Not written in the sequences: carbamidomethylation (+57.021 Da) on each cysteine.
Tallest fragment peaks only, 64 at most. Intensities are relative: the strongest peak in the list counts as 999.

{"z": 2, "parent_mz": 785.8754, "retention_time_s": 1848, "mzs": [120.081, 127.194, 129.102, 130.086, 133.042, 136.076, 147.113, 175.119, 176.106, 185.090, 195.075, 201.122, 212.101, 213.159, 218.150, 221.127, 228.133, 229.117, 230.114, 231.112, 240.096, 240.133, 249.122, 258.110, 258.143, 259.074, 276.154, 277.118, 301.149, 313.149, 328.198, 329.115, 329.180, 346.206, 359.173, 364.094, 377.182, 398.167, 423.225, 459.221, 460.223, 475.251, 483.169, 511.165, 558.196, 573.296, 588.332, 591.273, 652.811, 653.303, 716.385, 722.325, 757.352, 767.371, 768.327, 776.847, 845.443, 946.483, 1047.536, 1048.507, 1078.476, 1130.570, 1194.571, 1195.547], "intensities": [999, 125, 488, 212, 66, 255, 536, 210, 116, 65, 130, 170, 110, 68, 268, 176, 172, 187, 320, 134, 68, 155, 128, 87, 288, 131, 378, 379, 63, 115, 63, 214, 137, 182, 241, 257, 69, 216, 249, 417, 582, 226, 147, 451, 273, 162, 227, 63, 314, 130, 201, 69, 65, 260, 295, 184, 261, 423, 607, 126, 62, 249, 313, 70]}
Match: FTQM(ox)TTEQLEQAK
Assignment confidence: very strong, 99%
Modifications: oxidation on M4 | Formula: C66H107N17O25S | Backbone bonds with an ion: 11 of 12 | Precursor neutral mass: 1569.736 Da | Residues the ladder does not order: F1-T2
Annotated peaks:
120.081: imm(F)
129.102: y1-H2O
130.086: y1-NH3
147.113: y1
201.122: y2-NH3
212.101: internal TQ-H2O
218.150: y2
221.127: a2
230.114: internal TQ
231.112: b2-H2O
240.096: internal EQ-H2O
249.122: b2
258.110: internal EQ
328.198: y3-H2O
329.180: y3-NH3
346.206: y3
359.173: b3-H2O
377.182: b3
423.225: y7^2+
460.223: b4-CH4SO
475.251: y4
588.332: y5
652.811: y11-H2O^2+
653.303: y11-NH3^2+
716.385: y6
845.443: y7
946.483: y8
1047.536: y9
1078.476: b9-H2O
1130.570: y10-CH4SO
1194.571: y10

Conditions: Proteins were proteolysed with trypsin. Fragmentation | HCD.